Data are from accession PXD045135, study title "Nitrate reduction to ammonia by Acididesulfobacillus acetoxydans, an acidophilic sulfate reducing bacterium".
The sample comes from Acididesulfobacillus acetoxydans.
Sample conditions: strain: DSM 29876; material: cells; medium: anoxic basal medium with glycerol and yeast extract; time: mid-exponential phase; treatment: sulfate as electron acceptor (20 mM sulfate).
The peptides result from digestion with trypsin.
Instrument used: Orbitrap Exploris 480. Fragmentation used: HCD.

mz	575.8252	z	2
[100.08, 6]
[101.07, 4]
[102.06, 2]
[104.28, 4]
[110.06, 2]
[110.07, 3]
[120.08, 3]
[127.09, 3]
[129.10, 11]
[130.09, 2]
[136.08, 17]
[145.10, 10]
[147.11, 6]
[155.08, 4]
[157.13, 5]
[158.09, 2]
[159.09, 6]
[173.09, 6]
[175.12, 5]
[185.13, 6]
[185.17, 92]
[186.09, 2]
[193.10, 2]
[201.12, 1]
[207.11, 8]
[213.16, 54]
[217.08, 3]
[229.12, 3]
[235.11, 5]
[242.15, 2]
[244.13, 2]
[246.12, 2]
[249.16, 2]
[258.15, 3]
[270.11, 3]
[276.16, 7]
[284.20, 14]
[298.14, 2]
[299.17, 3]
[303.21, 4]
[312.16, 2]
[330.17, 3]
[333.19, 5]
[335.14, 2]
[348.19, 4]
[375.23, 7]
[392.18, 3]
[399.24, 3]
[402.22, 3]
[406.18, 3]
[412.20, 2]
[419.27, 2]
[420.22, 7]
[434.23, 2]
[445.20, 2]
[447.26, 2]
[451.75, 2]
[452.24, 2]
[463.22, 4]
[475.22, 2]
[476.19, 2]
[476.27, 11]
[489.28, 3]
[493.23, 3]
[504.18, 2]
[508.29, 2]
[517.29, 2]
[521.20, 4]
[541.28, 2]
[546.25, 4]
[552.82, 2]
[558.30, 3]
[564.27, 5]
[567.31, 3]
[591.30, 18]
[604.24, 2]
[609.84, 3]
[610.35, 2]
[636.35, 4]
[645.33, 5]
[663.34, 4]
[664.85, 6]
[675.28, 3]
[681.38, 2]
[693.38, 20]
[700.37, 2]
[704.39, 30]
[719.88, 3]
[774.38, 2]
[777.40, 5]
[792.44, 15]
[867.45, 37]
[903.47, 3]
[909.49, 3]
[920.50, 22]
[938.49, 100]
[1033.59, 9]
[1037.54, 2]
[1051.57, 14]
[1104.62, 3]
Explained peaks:
ion	m/z
y1 +K	147.11
y2 +E	276.16
y3 +V	375.23
y4 +T	476.27
y5 +D	591.30
y6 +L	704.39
y7 +Y	867.45
y7^2+	434.23
y8 +A	938.49
y9 +L	1051.57
b2 +VL	213.16
b3 +A	284.20
b4 +Y	447.26
y1-18	129.10
y1-17	130.09
y2-18	258.15
a2	185.17
a4	419.27
prec-17^2+	567.31
LA-28 internal	157.13
LA internal	185.13
TV internal	201.12
AY-28 internal	207.11
DT internal	217.08
LD internal	229.12
AY internal	235.11
LDT-18 internal	312.16
LDT internal	330.17
LAY internal	348.19
YLD internal	392.18
AYLD internal	463.22
immonium E	102.06
immonium Y	136.08
Best hit: VLAYLDTVEK - secure
Modified residues: none
Formula: C53H87N11O17
Calculated mass: 1149.6281 Da
Precursor mass error: +6.7 ppm
Matched intensity: 64%
Bonds covered: 9 of 9
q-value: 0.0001
Source protein: MarR-type HTH domain (DEACI_0670, A0A8S0WW30)
Location: 14-23
Measured neutral mass: 1149.636 Da